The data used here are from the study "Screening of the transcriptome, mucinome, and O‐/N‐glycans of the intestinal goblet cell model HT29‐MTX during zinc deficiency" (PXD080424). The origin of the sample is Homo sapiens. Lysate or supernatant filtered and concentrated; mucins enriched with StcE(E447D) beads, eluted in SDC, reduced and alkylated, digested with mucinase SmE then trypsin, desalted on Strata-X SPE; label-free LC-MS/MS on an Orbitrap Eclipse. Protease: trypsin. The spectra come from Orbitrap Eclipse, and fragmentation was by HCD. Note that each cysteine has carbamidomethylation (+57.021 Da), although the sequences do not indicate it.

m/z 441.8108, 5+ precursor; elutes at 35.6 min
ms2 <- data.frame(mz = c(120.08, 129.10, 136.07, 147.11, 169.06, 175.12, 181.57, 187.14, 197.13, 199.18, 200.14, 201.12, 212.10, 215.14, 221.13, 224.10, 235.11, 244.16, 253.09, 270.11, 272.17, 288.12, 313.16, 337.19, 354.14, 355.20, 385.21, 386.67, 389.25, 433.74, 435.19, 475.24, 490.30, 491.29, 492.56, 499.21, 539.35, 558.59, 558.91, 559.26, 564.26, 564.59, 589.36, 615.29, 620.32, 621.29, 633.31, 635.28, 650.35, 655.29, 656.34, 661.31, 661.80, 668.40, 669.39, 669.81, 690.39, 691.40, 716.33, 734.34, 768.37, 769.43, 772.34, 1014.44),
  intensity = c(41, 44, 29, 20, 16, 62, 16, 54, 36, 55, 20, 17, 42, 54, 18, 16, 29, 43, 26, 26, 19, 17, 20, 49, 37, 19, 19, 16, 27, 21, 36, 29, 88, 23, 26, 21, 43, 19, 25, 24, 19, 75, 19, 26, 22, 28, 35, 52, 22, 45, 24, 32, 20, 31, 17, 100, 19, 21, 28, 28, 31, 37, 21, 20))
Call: EGTLITDHPNIQNHCHYR - 0.99
Modifications: only the fixed ones | Elemental formula: C93H141N31O30S | Precursor error: -0.2 ppm | Share of listed intensity explained: 31% | Protein's organism: Homo sapiens | Neutral mass: 2204.018 Da | Order not shown by the fragments: E1-T3, T6-D7, Q12-N13, H16-Y17
Fragment ions: y10++ = 669.81, y13+++ = 564.59, y1 = 175.12, y4 = 635.28, internal-TDH = 354.14, y10-NH3++ = 661.31, immonium Y = 136.07, y3 = 475.24, y9++ = 621.29, b3-H2O = 270.11, y11+++ = 492.56, y7-NH3++ = 499.21, y5 = 772.34, y7 = 1014.44, y8++ = 564.26, b3 = 288.12, y5++ = 386.67, b2-H2O = 169.06